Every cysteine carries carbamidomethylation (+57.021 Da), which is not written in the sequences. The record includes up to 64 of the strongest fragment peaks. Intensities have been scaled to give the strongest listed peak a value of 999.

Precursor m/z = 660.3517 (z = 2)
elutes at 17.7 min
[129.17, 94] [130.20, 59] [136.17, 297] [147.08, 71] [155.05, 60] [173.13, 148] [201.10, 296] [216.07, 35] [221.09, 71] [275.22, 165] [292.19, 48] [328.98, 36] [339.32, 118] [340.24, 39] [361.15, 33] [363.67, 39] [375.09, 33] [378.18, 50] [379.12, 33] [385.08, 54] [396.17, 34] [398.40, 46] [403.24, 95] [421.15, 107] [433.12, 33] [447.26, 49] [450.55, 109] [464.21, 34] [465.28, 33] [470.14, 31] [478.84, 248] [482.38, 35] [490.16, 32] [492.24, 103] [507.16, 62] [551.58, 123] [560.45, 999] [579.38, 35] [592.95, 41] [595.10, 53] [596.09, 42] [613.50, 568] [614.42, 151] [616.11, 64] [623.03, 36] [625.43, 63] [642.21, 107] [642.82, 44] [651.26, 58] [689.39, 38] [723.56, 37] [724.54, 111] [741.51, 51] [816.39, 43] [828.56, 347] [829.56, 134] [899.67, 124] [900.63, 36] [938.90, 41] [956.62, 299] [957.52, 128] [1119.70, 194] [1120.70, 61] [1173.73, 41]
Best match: AEYGASQPLKGAK
Probability: 0.99
Calculated mass: 1318.6881 Da
Precursor neutral mass: 1318.689 Da
Identified fragments: 129.17 -> y1-H2O, 136.17 -> Imm-Y, 147.08 -> y1, 173.13 -> a2, 201.10 -> b2, 275.22 -> y3, 403.24 -> b4-H2O or y4, 421.15 -> b4, 450.55 -> y9²⁺, 464.21 -> a5, 478.84 -> y10²⁺, 492.24 -> b5, 560.45 -> y11²⁺, 579.38 -> b6, 613.50 -> y6, 614.42 -> y6 M+1, 689.39 -> b7-H2O, 724.54 -> y7-NH3, 741.51 -> y7, 828.56 -> y8, 829.56 -> y8 M+1, 899.67 -> y9, 900.63 -> y9 M+1, 956.62 -> y10, 957.52 -> y10 M+1, 1119.70 -> y11, 1120.70 -> y11 M+1, 1173.73 -> b12

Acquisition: Sample origin: Methylorubrum extorquens PA1. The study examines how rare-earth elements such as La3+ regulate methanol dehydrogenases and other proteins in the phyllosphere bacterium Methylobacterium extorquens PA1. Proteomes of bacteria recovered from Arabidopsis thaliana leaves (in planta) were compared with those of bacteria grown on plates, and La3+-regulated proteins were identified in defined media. Conditions of this sample: strain: PA1; material: bacterial cells; setting: in planta (Arabidopsis thaliana phyllosphere). Cleavage enzyme: trypsin. Run on Orbitrap Fusion, fragmented with HCD. MS2 resolution: low (0.5 m/z tolerance).